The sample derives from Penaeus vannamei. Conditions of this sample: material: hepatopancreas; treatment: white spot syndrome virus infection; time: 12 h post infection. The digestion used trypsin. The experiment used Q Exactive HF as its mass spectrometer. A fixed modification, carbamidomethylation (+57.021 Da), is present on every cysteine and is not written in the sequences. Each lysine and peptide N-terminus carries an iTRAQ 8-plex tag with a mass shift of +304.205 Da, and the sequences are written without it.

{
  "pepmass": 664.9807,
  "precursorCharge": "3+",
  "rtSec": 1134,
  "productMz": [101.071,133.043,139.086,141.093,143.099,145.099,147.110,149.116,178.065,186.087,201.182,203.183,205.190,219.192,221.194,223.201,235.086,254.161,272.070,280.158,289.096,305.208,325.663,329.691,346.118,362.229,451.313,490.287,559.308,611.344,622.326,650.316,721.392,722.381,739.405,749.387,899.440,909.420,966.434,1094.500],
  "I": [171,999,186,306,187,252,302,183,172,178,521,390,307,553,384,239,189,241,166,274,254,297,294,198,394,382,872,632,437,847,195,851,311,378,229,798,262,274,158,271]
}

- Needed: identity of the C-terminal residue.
  That is lysine (K).

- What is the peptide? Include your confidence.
  GQCVCGQCQCK 99%

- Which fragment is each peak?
  101.07 [immonium Q]; 133.04 [immonium C(cam)]; 186.09 [int. GQ]; 289.10 [int. QC]; 305.21 [tag ion]; 346.12 [int. CGQ]; 362.23 [b(1)]; 451.31 [y(1)]; 490.29 [b(2)]; 611.34 [y(2)]; 622.33 [a(3)]; 650.32 [b(3)]; 721.39 [y(3)-H2O]; 722.38 [y(3)-NH3]; 739.41 [y(3)]; 749.39 [b(4)]; 899.44 [y(4)]; 909.42 [b(5)]; 966.43 [b(6)]; 1094.50 [b(7)]

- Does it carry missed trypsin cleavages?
  Count: 0.

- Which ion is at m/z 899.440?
  m/z 899.440 is y(4): the last 4 residues (CQCK), charge 1+.

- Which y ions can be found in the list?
  y1, y2, y3 and y4.